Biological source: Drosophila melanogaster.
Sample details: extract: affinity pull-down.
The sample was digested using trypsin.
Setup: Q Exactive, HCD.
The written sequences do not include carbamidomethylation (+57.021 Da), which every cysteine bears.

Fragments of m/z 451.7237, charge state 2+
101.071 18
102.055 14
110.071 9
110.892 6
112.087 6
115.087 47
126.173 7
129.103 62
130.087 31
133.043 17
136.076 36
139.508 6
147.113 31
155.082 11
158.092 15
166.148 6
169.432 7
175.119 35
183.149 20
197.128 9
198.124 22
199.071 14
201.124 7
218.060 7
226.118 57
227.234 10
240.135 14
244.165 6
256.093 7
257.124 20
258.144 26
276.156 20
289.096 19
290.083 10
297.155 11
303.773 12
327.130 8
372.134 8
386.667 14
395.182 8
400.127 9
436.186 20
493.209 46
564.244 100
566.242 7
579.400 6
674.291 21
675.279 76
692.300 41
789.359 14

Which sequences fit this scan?
LPQAGCEK
Reliability: 99%

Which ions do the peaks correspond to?
Q immonium = 101.071 | E immonium = 102.055 | y1-H2O = 129.103 | y1-NH3 = 130.087 | C(cam) immonium = 133.043 | y1 = 147.113 | a2 = 183.149 | internal PQ-CO = 198.124 | internal GC = 218.060 | internal PQ = 226.118 | internal QAG = 257.124 | y2-H2O = 258.144 | y2 = 276.156 | internal AGC = 289.096 | internal CE = 290.083 | internal PQA = 297.155 | y7-NH3²⁺ = 386.667 | y7²⁺ = 395.182 | y3 = 436.186 | y4 = 493.209 | y5 = 564.244 | y6-H2O = 674.291 | y6-NH3 = 675.279 | y6 = 692.300 | y7 = 789.359

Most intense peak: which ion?
Identity of m/z 564.244: y5 - the last 5 residues (AGCEK), charge 1+.

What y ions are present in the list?
y1, y2, y3, y4, y5, y6 and y7.

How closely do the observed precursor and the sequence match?
m/z calculated: 451.7237. Resulting error: +0.1 ppm.